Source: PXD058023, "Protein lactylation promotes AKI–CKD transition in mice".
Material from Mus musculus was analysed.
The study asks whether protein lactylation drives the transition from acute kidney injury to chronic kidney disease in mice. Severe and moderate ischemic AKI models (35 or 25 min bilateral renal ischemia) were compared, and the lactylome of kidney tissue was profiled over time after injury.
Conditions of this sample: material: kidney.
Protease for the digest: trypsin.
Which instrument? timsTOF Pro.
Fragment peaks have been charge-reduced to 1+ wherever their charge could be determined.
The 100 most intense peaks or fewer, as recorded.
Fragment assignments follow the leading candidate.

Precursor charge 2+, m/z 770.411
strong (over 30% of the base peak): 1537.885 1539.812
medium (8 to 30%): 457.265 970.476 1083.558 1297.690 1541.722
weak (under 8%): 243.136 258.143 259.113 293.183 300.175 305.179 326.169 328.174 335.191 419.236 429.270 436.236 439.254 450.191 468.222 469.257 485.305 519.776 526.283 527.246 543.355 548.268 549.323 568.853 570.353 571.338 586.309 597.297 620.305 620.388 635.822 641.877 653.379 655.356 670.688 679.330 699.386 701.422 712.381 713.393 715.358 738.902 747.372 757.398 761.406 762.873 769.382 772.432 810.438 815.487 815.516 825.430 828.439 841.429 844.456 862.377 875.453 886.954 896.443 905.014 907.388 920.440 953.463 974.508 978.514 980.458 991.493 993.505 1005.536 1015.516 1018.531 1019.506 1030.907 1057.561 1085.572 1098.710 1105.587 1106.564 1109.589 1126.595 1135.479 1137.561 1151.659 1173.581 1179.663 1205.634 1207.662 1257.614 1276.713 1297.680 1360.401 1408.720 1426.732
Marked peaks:
y3 335.191
y4 436.236
y5 549.323
y6 712.381
y7 841.429
y8 970.476
y9 1083.558
y10 1297.690
y11 1426.732
b2 243.136
b3 457.265
b4 570.353
b5 699.386
b6 828.439
b7 991.493
b9 1205.634
y8-NH3 953.463
y11-H2O 1408.720
b3-H2O 439.254
b6-H2O 810.438
a3 429.270
p-H2O++ 761.406
p 1539.812
int(EK(hib)LE) 586.309
Peptide: IEK(hib)LEEYITTSK - 90%
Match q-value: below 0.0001
Source protein: Structural maintenance of chromosomes protein 1A (Smc1a, Q9CU62)
Protein positions: 435-446
Organism: Mus musculus
Order not shown by the fragments: T10-K12